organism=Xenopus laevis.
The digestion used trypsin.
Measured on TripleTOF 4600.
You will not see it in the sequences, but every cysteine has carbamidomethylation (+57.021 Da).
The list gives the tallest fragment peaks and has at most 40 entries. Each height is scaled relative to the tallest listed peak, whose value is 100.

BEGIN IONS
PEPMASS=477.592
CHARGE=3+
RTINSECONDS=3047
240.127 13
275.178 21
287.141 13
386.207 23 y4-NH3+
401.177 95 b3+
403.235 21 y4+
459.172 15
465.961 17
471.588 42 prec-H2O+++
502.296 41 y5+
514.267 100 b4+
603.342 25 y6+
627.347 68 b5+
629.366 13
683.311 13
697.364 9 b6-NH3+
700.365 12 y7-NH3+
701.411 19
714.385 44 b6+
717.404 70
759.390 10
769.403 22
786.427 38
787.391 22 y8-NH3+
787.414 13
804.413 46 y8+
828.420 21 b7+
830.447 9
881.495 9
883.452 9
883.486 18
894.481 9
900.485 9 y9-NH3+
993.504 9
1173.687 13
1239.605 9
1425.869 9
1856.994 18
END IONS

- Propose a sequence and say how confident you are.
  1. REDLLSNTVQAGK, almost certain, 99%

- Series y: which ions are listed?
  y4, y5, y6 and y8.

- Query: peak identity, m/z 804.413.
  The peak at m/z 804.413 is assigned to y8+, which represents the last 8 residues (SNTVQAGK), charge 1+.

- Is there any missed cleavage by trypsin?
  The sequence shows 1: after R1.